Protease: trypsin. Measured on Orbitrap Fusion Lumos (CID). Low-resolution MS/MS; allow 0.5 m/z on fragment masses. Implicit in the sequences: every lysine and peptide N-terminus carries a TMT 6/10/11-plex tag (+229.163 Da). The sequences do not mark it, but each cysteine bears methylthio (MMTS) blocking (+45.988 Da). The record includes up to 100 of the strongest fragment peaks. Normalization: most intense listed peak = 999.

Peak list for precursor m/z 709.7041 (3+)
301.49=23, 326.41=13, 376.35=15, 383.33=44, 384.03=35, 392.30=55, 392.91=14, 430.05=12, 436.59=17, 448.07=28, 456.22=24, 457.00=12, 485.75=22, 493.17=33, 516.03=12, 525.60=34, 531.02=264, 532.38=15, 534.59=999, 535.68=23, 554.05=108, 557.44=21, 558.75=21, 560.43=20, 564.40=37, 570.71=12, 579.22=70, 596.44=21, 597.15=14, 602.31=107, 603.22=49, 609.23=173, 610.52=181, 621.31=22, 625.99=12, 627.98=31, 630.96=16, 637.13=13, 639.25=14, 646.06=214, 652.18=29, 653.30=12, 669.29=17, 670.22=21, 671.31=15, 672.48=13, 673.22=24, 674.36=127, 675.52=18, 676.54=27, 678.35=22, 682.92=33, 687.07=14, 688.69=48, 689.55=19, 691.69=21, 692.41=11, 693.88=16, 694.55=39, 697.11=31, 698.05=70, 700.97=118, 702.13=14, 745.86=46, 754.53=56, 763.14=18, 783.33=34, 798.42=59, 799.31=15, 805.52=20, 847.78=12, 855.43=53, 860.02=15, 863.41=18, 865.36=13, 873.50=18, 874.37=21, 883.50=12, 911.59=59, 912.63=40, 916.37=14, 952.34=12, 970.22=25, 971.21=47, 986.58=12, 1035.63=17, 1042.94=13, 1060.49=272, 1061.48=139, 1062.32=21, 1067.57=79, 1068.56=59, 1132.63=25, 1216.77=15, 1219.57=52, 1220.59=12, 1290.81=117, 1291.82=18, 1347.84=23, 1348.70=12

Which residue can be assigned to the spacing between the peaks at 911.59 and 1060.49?
Taking the difference yields 148.90, in agreement with cysteine (C) with methylthio (MMTS) blocking, residue mass 149.00.

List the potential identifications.
1. AGGGPTLQCPPPSSPEK: very strong

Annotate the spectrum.
456.22: b8++
531.02: b9++
534.59: y8++
579.22: b10++
602.31: y3
603.22: y3 isotope
609.23: y9++
627.98: b11++
670.22: b6
676.54: b12++
783.33: b7
855.43: y6-H2O
911.59: b8
912.63: b8 isotope
1060.49: b9
1061.48: b9 isotope
1067.57: y8
1068.56: y8 isotope

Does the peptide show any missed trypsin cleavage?
Zero missed sites.

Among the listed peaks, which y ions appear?
y3, y8 and y9.

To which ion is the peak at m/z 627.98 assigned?
What appears at m/z 627.98 is b11++, namely the first 11 residues (AGGGPTLQCPP), charge 2+.